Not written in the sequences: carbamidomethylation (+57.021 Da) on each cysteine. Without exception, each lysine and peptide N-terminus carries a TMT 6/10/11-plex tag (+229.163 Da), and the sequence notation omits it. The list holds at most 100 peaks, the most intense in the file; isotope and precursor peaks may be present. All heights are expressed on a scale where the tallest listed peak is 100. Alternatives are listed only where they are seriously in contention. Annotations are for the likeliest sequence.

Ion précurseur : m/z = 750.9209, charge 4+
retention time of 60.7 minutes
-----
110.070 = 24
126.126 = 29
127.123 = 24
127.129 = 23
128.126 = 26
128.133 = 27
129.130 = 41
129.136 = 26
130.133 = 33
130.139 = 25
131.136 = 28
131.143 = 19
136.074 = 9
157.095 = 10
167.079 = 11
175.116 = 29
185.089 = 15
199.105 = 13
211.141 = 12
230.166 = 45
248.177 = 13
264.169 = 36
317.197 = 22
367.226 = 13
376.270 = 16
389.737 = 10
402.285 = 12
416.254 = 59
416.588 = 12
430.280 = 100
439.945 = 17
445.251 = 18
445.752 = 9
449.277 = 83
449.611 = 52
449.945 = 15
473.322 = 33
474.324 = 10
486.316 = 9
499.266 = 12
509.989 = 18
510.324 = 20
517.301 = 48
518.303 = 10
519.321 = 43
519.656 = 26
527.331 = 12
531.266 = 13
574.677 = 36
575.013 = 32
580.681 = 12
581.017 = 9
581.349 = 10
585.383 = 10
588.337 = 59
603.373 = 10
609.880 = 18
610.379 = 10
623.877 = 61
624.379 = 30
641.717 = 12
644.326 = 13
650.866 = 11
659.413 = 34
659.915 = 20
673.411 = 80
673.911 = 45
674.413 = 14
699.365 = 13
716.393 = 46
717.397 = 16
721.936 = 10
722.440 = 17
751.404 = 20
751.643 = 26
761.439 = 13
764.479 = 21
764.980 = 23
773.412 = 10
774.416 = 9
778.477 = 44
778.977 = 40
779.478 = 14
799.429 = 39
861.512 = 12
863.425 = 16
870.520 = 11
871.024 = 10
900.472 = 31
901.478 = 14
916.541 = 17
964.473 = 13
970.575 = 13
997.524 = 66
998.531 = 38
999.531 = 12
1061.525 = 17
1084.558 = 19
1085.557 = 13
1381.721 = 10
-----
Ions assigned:
  175.116 y1
  517.301 y5
  588.337 y6
  716.393 y7
  863.425 y8
  964.473 y9
  1061.525 y10
  531.266 y10^2
  317.197 b1
  430.280 b2
  527.331 b3
  761.439 b5
  445.251 b6^2
  623.877 b7^2
  416.254 b7^3
  673.411 b8^2
  449.277 b8^3
  721.936 b9^2
  778.477 b10^2
  519.321 b10^3
  870.520 b12^2
  580.681 b12^3
  970.575 b14^2
  699.365 y7-17
  799.429 y8-64
  900.472 y9-64
  997.524 y10-64
  499.266 y10-64^2
  1084.558 y11-64
  1381.721 y14-64
  861.512 b12-18^2
  402.285 a2
  157.095 int PS-28
  167.079 int PS-18
  185.089 int PS
  199.105 int PT
  211.141 int LP
  486.316 int QK
  585.383 int QKV
  722.440 int HQKV
  916.541 int PPHQKV
  110.070 Imm-H
  230.166 cleaved tag
  126.126 reporter ion
  127.123 reporter ion
  127.129 reporter ion
  128.126 reporter ion
  128.133 reporter ion
  129.130 reporter ion
  129.136 reporter ion
  130.133 reporter ion
  130.139 reporter ion
  131.136 reporter ion
  131.143 reporter ion
  416.588 b7^3 isotope
  445.752 b6^2 isotope
  449.611 b8^3 isotope
  449.945 b8^3 2nd isotope
  518.303 y5 isotope
  519.656 b10^3 isotope
  581.017 b12^3 isotope
  581.349 b12^3 2nd isotope
  624.379 b7^2 isotope
  673.911 b8^2 isotope
  674.413 b8^2 2nd isotope
  717.397 y7 isotope
  778.977 b10^2 isotope
  779.478 b10^2 2nd isotope
  871.024 b12^2 isotope
  901.478 y9-64 isotope
  998.531 y10-64 isotope
  999.531 y10-64 2nd isotope
  1085.557 y11-64 isotope
Best match: SLPPHQKVPLPSLSPTM[Oxidation]QAGTIAR 99%
Modified residues: oxidation on M17
Monoisotopic mass: 2999.6996 Da
Mass error: -15.0 ppm
Explained intensity: 79%
Bond coverage: 17 of 23
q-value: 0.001
Cleavage: one end was not made by the enzyme
Order not fixed by the main ion series: P4-H5, P11-S12, L13-S14, G20-A23

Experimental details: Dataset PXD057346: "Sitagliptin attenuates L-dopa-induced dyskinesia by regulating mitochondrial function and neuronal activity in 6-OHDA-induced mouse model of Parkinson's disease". The sample was prepared from Mus musculus. Sample conditions: run type: fraction series; material: striatum; mixed conditions: vehicle + L-dopa and sitagliptin + L-dopa; fraction: fraction 03. Protein digestion was performed with trypsin. Instrument: Orbitrap Exploris 240, HCD.